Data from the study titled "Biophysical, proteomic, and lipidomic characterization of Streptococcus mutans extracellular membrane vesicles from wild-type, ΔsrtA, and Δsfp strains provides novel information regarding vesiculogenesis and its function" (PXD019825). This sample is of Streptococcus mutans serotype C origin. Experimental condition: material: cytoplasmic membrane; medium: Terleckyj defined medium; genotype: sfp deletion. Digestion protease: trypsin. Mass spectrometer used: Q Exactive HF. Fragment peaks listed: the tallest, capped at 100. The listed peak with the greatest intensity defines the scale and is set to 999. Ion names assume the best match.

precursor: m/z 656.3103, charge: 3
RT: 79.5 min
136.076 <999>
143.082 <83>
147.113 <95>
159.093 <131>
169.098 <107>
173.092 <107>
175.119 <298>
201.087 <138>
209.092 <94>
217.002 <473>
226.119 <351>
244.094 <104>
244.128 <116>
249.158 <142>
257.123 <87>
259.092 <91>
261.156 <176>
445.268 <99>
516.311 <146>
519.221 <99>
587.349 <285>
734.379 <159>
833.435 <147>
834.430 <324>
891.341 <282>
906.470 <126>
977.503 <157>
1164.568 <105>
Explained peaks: 147.11 is y1 +K | 261.16 is y2 +N | 445.27 is y4 +AL | 516.31 is y5 +A | 587.35 is y6 +A | 734.38 is y7 +M[+15.9949] | 906.47 is y9 +AT | 977.50 is y10 +A | 143.08 is b2 +AA | 257.12 is b3 +N | 519.22 is b5 +DF | 891.34 is b8 +ENE | 244.13 is y2-NH3
First choice: AANDFENEVAATM[+15.9949]AAALNK (99%)
PTMs: oxidation on M13; Chemical formula: C82H131N23O31S; Calculated mass: 1965.9102 Da; Error: -0.6 ppm; Matched intensity: 35%; Residues whose order the peaks leave open: D4-F5, E6-E8, A11-T12, A16-L17